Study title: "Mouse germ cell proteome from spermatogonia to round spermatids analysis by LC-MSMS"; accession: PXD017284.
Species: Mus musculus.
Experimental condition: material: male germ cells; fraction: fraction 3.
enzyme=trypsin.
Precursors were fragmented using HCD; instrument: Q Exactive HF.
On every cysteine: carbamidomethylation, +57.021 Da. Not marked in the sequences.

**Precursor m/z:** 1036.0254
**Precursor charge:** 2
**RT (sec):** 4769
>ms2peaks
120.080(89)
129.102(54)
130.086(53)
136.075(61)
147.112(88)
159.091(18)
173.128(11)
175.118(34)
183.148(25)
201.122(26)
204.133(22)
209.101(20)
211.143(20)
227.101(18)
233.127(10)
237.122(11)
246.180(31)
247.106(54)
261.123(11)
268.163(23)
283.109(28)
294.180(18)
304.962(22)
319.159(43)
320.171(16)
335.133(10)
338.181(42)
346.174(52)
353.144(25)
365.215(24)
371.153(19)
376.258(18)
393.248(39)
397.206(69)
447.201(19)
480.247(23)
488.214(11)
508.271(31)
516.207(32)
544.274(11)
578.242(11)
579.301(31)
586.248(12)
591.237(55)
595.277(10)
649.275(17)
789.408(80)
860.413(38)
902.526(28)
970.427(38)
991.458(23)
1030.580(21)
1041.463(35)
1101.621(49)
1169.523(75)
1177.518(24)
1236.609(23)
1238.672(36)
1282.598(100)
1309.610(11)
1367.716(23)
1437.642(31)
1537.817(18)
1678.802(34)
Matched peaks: 1282.598 b12; 120.080 imm F; 147.112 y1; 1169.523 b11; 397.206 int PLAD; 136.075 imm Y; 591.237 b6; 129.102 y1-H2O; 130.086 y1-NH3; 1101.621 y10; 393.248 y3; 970.427 b9; 1238.672 y11; 1041.463 b10; 1678.802 b16; 516.207 b5-H2O; 579.301 y5; 508.271 y4; 246.180 y2; 902.526 y8; 183.148 int LP-CO; 353.144 b4-H2O; 1367.716 y12; 1030.580 y9; 211.143 int LP; 209.101 int HA; 371.153 b4; 1537.817 y14; 544.274 int PLADF
Call: (pyro)-QATSYGIEHAQLPLADFVK (very high, 99%)
Backbone bonds with an ion: 14 of 18
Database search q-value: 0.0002
Organism: Mus musculus